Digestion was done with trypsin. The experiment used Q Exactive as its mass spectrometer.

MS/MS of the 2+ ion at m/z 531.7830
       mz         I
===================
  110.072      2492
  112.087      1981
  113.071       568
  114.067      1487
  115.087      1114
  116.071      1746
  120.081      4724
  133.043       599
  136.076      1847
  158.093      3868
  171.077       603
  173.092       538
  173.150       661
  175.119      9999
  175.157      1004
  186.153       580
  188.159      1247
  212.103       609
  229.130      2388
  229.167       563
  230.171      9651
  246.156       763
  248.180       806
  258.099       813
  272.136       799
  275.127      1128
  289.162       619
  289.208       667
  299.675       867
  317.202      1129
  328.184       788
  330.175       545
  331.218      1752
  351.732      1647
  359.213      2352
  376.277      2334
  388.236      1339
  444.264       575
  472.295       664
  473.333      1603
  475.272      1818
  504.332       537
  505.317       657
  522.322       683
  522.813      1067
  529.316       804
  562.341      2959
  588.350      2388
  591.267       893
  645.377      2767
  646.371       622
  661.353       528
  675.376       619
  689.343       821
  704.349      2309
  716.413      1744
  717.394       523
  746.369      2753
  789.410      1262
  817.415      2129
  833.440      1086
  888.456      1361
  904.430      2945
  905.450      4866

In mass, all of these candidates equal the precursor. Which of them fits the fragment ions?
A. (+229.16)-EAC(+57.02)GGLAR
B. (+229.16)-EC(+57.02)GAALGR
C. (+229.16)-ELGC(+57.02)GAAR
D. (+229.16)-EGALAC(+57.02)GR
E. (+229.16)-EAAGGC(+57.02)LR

C
Matched b and y ions per candidate: 6 for A, 4 for B, 11 for C, 4 for D and 4 for E.

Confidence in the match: confident
Fragment annotation: 112.087 imm(R-NH3), 133.043 imm(C(cam)), 158.093 y1-NH3, 175.119 y1, 229.130 y2-NH3, 230.171 cleaved tag, 246.156 y2, 331.218 a1, 359.213 b1, 472.295 b2, 529.316 b3, 591.267 y6, 661.353 a4, 689.343 b4, 704.349 y7, 746.369 b5, 789.410 a6, 817.415 b6, 888.456 b7